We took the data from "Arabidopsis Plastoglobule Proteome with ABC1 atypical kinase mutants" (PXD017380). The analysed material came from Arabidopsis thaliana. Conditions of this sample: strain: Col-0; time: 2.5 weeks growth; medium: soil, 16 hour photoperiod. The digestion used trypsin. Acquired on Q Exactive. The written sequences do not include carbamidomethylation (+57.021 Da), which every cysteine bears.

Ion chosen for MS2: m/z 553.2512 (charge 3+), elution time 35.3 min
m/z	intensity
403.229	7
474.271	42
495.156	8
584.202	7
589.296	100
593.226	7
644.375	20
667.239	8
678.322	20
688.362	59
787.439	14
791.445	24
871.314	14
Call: DYSM[Oxidation]ATADVVDAEVR
Probability correct: 90%
Modified residues: oxidation on M4 | Precursor error: +1.0 ppm | Explained intensity: 78% | Cleavages seen: 6 of 14
Peaks accounted for: 403.229 -> y3+ | 474.271 -> y4+ | 589.296 -> y5+ | 688.362 -> y6+ | 787.439 -> y7+ | 584.202 -> b5+ | 871.314 -> b8+ | 495.156 -> b4-H2O+ | 667.239 -> b6-H2O+